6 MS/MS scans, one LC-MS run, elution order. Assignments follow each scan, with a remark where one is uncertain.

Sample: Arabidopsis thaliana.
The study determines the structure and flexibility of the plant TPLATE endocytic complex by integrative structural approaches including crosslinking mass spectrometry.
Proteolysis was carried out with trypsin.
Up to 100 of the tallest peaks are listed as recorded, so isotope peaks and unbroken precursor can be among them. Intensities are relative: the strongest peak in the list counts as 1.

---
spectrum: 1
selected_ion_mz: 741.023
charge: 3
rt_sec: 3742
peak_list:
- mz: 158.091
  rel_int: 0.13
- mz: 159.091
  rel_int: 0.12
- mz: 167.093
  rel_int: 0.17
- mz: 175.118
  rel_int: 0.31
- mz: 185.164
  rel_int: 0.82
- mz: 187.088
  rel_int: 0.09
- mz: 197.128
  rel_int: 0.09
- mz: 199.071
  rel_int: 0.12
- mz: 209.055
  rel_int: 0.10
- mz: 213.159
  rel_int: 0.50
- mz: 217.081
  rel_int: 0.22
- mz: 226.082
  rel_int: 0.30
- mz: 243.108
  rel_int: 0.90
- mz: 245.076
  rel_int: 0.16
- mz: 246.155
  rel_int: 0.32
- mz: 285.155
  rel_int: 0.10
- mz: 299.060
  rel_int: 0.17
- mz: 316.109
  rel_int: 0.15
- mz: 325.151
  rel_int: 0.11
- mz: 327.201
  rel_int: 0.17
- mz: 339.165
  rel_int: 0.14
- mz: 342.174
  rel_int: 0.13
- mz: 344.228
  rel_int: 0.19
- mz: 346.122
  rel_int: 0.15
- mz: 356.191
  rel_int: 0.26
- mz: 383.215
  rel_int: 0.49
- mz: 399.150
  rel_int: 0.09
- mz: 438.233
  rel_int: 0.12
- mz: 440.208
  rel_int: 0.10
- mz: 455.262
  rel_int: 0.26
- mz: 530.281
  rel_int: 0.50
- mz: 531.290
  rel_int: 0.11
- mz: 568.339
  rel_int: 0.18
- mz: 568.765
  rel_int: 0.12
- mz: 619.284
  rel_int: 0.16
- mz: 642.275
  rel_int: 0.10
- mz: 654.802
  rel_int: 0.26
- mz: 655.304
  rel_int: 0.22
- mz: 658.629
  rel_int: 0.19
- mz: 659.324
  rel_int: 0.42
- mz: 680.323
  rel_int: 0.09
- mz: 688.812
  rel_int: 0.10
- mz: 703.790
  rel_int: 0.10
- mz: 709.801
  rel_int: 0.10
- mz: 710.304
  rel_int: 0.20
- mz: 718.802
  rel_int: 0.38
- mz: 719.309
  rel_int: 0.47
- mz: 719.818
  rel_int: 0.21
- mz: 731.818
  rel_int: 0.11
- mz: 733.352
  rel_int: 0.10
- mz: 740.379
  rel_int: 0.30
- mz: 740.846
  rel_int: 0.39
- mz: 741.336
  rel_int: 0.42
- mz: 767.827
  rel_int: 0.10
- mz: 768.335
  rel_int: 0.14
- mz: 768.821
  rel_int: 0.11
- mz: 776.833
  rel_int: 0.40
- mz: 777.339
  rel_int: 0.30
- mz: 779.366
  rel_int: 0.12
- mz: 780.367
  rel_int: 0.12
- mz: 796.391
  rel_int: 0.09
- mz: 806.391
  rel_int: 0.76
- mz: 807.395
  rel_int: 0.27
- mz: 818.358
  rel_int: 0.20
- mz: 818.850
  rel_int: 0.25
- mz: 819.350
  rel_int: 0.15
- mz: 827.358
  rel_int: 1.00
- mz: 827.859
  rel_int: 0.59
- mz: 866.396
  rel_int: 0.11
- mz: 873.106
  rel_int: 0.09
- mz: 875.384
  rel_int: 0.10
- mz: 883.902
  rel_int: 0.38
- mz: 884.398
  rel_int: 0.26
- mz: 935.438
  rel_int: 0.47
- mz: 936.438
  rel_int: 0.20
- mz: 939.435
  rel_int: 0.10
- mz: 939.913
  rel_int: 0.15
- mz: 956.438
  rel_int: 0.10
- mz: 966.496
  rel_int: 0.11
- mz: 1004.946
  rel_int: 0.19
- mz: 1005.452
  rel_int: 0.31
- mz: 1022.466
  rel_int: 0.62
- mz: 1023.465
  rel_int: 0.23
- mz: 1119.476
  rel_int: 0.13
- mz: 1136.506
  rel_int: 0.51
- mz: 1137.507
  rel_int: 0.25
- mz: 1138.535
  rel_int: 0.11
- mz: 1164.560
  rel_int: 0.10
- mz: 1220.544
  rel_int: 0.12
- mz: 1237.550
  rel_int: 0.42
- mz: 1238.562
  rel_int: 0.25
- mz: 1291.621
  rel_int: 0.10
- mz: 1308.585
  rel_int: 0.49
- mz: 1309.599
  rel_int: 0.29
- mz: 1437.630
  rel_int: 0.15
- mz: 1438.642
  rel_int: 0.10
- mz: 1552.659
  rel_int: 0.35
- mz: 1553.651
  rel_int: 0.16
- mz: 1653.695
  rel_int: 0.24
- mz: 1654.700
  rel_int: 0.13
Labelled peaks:
mz,ion
175.118,y1 +R
246.155,y2 +A
383.215,y3 +H
530.281,y4 +F
659.324,y5 +E
806.391,y6 +F
935.438,y7 +E
1022.466,y8 +S
1136.506,y9 +N
568.765,y9++
1237.550,y10 +T
619.284,y10++
1308.585,y11 +A
654.802,y11++
1437.630,y12 +E
719.309,y12++
1552.659,y13 +N[+0.9840]
776.833,y13++
1653.695,y14 +T
827.358,y14++
883.902,y15++ +L
1004.946,y17++ +NQ
213.159,b2 +IV
327.201,b3 +N
455.262,b4 +Q
568.339,b5 +L
158.091,y1-NH3
1005.452,y8-NH3
1119.476,y9-NH3
1220.544,y10-NH3
710.304,y12-H2O++
767.827,y13-H2O++
768.335,y13-NH3++
818.358,y14-H2O++
818.850,y14-NH3++
875.384,y15-NH3++
438.233,b4-NH3
966.496,b9-H2O
185.164,a2
199.071,internal TN[+0.9840]-H2O
217.081,internal TN[+0.9840]
243.108,internal NQ
245.076,internal N[+0.9840]E
342.174,internal VNQ
346.122,internal TN[+0.9840]E
356.191,internal NQL
531.290,y4 iso1
655.304,y11++ iso1
777.339,y13++ iso1
807.395,y6 iso1
819.350,y14-NH3++ iso1
827.859,y14++ iso1
884.398,y15++ iso1
936.438,y7 iso1
1023.465,y8 iso1
1137.507,y9 iso1
1238.562,y10 iso1
1309.599,y11 iso1
1438.642,y12 iso1
1553.651,y13 iso1
1654.700,y14 iso1
Best candidate: IVNQLTN[+0.9840]EATNSEFEFHAR (secure, 99%)
Explained intensity: 76%
Stretches of unproven order: I1-V2

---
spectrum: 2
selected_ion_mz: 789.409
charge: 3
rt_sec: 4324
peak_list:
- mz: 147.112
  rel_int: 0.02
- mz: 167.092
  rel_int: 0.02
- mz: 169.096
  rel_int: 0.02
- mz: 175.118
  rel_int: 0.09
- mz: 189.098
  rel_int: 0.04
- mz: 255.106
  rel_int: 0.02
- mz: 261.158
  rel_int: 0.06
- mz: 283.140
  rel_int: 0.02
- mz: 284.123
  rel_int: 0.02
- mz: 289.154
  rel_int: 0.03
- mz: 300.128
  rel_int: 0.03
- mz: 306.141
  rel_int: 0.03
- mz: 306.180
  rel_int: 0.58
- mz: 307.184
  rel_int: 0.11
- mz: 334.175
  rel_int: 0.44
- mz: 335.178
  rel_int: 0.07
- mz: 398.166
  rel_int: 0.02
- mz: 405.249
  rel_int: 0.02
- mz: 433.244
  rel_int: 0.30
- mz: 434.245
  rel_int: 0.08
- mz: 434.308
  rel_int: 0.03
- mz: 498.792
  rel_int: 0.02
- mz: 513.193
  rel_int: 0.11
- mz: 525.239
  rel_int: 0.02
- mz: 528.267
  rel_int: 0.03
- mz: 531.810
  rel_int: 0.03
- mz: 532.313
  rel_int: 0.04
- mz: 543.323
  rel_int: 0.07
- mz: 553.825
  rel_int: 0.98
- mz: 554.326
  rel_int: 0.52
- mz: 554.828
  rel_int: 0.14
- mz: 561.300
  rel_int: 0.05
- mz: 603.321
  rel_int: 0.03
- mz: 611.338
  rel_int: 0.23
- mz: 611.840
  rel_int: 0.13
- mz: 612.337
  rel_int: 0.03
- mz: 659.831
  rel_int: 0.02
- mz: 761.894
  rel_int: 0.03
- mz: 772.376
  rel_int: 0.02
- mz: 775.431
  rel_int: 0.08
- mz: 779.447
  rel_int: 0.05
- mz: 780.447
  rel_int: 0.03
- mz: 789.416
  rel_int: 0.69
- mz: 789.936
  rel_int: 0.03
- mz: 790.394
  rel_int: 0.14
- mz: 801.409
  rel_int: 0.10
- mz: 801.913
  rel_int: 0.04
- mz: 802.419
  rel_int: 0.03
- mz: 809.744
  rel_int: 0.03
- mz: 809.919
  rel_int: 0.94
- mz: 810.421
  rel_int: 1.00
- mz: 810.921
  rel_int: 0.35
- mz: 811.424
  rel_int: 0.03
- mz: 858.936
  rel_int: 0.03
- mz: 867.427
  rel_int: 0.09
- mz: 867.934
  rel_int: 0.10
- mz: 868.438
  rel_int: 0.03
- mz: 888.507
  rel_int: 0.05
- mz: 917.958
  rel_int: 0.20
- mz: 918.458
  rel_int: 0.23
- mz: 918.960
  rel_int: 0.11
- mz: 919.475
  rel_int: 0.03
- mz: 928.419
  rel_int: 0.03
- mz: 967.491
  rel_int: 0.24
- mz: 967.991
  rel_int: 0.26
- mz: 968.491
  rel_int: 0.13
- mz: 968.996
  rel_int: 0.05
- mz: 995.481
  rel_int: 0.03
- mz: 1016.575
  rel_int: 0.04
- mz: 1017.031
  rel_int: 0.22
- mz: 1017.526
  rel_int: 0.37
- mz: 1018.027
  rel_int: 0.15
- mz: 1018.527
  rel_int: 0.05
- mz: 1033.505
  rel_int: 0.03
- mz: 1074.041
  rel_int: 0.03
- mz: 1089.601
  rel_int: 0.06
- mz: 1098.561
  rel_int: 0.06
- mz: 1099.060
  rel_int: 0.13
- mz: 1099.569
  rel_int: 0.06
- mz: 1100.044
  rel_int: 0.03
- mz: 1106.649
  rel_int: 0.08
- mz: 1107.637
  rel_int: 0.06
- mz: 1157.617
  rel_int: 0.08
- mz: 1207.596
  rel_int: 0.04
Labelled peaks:
mz,ion
175.118,y1 +R
543.323,y5
1106.649,y10
553.825,y10++
611.338,y11++ +D
809.919,y15++
867.427,y16++ +D
917.958,y17++ +T
967.491,y18++ +V
1017.031,y19++ +V
1098.561,y20++ +Y
334.175,b2 +[+57.0215]-IY
433.244,b3 +V
532.313,b4 +V
779.447,y7-NH3
1089.601,y10-NH3
801.409,y15-NH3++
306.180,a2
405.249,a3
169.096,internal PA
283.140,internal PAN
284.123,internal DPA
398.166,internal DPAN
513.193,internal PANDD
307.184,a2 iso1
335.178,b2 iso1
434.245,b3 iso1
554.326,y10++ iso1
554.828,y10++ iso2
611.840,y11++ iso1
612.337,y11++ iso2
780.447,y7-NH3 iso1
801.913,y15-NH3++ iso1
802.419,y15-NH3++ iso2
810.421,y15++ iso1
810.921,y15++ iso2
811.424,y15++ iso3
867.934,y16++ iso1
868.438,y16++ iso2
918.458,y17++ iso1
918.960,y17++ iso2
967.991,y18++ iso1
968.491,y18++ iso2
968.996,y18++ iso3
1017.526,y19++ iso1
1018.027,y19++ iso2
1018.527,y19++ iso3
1099.060,y20++ iso1
1099.569,y20++ iso2
Best candidate: [+57.0215]-IYVVTDPANDDPVNPRPGTLR (probable, 85%) or something else (outside chance, 15%)
Explained intensity: 82%
Stretches of unproven order: P7-D10, P12-R16, P17-L20

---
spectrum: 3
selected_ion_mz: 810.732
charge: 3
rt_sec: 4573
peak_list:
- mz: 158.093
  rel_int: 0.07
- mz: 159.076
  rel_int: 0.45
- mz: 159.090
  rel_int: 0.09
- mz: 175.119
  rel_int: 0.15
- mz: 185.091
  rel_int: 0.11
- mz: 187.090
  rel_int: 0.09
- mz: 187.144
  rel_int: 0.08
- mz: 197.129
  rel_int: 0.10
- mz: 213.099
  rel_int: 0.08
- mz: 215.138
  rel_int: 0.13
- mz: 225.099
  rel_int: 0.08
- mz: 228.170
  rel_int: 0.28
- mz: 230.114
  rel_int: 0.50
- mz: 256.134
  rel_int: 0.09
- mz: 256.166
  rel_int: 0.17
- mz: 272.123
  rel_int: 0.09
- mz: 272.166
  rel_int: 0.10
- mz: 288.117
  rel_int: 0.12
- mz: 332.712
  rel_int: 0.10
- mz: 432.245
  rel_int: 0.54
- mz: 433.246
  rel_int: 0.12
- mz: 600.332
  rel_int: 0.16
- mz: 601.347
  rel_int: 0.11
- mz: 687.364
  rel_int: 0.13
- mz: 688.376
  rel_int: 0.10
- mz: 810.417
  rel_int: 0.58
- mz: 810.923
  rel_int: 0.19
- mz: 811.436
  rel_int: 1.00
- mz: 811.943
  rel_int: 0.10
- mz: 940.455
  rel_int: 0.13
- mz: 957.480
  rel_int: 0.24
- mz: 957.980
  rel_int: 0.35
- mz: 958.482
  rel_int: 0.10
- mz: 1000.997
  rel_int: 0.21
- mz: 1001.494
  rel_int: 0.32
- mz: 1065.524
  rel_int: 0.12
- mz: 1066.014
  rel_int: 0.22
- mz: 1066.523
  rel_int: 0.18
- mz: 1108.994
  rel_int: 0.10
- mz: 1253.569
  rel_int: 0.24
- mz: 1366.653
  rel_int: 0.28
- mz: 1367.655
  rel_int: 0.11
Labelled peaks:
mz,ion
432.245,y4
600.332,y6 +PA
687.364,y7 +S
957.480,y19++
1000.997,y20++ +S
1065.524,y21++ +E
159.076,b2 +SA
230.114,b3 +A
272.123,internal AAE
288.117,internal AES
433.246,y4 iso1
957.980,y19++ iso1
958.482,y19++ iso2
1001.494,y20++ iso1
Best candidate: SAAAESPSAVN[+0.9840]HLTSAFTSPAPSTK (favoured, 75%) or something else (outside chance, 25%)

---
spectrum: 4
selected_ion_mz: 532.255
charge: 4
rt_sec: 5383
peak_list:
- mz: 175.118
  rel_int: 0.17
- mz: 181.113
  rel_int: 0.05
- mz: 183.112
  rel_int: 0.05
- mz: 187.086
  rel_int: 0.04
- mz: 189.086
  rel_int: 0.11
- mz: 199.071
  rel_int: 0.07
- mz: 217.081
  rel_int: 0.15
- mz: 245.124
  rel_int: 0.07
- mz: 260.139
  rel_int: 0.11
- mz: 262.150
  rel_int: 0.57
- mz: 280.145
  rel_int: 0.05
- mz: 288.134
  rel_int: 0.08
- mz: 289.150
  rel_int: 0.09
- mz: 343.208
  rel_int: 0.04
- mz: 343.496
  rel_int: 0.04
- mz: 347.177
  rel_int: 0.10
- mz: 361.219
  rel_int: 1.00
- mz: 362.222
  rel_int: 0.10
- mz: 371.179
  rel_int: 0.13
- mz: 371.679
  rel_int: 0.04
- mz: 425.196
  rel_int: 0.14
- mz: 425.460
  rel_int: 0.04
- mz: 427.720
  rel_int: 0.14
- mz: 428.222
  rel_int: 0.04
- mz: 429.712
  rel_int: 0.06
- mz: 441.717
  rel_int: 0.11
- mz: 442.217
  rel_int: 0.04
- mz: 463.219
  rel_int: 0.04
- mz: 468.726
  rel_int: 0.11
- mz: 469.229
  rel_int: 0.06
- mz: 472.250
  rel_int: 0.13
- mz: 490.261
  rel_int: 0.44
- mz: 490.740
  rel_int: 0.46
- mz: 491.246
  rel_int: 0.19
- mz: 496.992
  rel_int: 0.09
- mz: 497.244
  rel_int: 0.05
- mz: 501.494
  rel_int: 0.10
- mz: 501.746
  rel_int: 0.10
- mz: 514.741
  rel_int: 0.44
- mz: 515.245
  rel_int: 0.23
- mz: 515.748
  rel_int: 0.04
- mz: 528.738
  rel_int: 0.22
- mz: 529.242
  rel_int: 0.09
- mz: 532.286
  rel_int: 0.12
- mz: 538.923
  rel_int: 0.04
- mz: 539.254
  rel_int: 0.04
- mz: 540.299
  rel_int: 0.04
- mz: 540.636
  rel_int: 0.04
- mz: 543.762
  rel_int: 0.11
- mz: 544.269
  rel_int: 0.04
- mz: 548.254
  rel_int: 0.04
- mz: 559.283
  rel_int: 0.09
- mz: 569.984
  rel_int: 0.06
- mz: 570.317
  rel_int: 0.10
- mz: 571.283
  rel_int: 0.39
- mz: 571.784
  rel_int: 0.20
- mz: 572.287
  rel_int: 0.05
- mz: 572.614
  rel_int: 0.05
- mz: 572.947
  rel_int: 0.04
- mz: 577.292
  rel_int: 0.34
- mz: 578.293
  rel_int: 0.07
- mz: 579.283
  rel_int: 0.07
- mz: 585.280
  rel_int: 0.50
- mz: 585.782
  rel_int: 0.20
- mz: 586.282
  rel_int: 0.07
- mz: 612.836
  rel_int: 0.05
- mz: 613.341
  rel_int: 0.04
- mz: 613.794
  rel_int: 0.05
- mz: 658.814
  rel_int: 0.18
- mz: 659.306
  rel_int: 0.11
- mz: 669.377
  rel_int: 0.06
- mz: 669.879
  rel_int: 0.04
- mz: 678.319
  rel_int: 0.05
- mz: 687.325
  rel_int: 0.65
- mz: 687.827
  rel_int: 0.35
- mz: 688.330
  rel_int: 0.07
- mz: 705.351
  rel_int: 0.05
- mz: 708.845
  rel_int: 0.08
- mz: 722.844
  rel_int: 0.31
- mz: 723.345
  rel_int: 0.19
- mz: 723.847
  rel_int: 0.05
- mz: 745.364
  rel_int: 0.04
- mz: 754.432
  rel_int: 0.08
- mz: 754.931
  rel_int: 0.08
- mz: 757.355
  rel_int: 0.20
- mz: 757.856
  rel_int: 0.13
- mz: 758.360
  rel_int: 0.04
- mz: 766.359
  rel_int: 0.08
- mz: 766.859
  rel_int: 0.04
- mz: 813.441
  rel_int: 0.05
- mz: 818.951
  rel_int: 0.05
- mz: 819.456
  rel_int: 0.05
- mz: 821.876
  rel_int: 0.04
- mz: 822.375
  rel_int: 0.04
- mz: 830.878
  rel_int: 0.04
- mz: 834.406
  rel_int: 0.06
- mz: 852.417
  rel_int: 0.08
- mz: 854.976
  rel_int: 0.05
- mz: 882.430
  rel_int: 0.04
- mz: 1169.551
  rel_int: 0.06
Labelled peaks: none
Best candidate: none found

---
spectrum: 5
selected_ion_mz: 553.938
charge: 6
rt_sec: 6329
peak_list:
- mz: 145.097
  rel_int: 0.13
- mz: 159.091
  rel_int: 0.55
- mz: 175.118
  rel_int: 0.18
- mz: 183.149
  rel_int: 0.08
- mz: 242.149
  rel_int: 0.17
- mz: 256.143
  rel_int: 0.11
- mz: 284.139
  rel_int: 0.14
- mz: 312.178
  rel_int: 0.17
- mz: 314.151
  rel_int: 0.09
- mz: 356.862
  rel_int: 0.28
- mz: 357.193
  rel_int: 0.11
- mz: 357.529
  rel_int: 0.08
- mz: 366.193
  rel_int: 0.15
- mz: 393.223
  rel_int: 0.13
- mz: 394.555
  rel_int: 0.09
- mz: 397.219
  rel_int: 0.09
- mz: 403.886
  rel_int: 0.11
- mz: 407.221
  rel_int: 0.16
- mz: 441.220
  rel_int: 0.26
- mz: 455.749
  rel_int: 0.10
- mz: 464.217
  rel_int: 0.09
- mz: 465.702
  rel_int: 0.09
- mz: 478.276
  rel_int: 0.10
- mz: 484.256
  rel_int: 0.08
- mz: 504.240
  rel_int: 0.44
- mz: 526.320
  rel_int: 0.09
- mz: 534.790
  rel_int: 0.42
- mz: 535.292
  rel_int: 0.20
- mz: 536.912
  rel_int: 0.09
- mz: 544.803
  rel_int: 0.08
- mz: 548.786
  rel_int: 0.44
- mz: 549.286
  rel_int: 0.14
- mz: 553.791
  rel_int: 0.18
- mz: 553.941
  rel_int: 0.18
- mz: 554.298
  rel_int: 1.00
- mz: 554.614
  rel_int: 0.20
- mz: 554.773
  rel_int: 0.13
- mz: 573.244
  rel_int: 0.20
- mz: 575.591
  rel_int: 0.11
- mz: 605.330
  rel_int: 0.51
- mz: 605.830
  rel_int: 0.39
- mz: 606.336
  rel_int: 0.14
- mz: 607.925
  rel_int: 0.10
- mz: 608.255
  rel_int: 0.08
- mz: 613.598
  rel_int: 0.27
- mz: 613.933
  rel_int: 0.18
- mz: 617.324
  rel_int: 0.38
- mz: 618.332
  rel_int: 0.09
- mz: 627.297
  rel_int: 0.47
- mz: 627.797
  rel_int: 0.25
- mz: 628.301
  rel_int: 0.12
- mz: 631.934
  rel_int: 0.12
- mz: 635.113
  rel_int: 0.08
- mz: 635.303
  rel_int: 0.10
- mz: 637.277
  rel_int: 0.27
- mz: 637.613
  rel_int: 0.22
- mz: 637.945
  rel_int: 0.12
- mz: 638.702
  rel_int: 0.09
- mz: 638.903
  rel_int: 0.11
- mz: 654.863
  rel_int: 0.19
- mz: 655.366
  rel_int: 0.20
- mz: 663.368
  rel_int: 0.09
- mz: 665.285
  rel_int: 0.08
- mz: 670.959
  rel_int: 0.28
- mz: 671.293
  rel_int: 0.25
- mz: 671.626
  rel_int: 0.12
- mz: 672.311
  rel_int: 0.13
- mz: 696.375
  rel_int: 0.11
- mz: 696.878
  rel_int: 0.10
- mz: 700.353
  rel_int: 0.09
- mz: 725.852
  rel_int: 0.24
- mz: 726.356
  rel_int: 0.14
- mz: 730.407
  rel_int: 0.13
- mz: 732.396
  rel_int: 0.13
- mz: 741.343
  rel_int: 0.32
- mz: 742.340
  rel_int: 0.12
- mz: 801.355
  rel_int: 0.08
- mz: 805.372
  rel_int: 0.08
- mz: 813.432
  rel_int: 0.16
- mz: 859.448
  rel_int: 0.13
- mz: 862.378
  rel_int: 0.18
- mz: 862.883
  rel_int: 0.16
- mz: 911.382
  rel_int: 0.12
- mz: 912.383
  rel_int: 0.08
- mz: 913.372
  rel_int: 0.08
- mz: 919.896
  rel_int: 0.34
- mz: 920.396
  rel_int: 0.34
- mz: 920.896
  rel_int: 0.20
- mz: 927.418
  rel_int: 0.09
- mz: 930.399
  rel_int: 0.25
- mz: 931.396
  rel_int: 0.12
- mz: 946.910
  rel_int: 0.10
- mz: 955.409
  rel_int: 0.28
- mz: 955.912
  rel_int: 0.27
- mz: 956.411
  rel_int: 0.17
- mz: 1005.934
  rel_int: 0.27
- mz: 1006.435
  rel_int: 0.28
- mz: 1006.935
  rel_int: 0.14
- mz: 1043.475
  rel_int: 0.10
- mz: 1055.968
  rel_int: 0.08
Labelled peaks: none
Best candidate: unidentified

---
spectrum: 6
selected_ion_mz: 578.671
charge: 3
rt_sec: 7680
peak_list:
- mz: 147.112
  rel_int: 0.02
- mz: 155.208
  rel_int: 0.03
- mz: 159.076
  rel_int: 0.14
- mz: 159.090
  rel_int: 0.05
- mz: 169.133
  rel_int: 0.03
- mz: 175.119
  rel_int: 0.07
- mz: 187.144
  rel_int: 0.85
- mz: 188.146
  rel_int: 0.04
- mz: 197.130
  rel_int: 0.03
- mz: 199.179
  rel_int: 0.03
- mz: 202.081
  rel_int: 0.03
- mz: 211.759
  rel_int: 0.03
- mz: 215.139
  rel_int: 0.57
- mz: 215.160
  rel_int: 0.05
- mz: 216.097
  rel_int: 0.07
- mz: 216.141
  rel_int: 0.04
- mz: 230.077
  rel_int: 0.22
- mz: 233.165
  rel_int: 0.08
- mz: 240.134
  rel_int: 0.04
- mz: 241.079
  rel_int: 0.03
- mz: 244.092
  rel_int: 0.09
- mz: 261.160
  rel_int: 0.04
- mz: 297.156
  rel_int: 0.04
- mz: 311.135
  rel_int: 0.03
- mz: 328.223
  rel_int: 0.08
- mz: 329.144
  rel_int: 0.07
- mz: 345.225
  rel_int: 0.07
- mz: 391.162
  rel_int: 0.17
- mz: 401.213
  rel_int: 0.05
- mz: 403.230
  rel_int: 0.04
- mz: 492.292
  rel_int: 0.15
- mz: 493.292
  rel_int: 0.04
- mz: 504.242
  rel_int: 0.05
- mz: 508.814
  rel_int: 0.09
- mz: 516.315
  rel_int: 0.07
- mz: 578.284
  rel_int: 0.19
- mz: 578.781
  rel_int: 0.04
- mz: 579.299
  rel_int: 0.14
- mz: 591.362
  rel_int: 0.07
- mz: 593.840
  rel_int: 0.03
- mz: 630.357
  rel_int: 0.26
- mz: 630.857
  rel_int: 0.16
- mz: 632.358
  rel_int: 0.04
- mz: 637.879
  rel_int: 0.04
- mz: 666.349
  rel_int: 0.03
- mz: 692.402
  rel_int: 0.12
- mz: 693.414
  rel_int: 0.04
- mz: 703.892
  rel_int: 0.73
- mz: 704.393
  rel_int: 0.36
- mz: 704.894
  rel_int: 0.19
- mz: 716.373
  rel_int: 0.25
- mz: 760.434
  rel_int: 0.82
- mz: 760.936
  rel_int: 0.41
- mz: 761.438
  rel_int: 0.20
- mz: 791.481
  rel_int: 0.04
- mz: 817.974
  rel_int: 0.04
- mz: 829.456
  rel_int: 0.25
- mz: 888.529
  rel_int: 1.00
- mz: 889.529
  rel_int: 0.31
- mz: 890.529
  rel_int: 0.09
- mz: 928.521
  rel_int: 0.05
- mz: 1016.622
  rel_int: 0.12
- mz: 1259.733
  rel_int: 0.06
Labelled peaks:
mz,ion
175.119,y1 +R
345.225,y3 +GI
492.292,y4 +F
591.362,y5 +V
692.402,y6 +T
791.481,y7 +V
888.529,y8 +P
1016.622,y9 +K
508.814,y9++
630.357,y11++ +GE[+57.0215]
703.892,y12++ +F
760.434,y13++ +L
215.139,b2 +TL
328.223,b3 +L
197.130,b2-H2O
187.144,a2
216.097,internal GE[+57.0215]-CO
233.165,internal LF-CO
244.092,internal GE[+57.0215]
261.160,internal LF
391.162,internal FGE[+57.0215]
504.242,internal LFGE[+57.0215]
188.146,a2 iso1
216.141,b2 iso1
493.292,y4 iso1
630.857,y11++ iso1
704.393,y12++ iso1
704.894,y12++ iso2
760.936,y13++ iso1
761.438,y13++ iso2
889.529,y8 iso1
890.529,y8 iso2
Best candidate: TLLFGE[+57.0215]KPVTVFGIR (favoured, 75%) or something else (outside chance, 25%)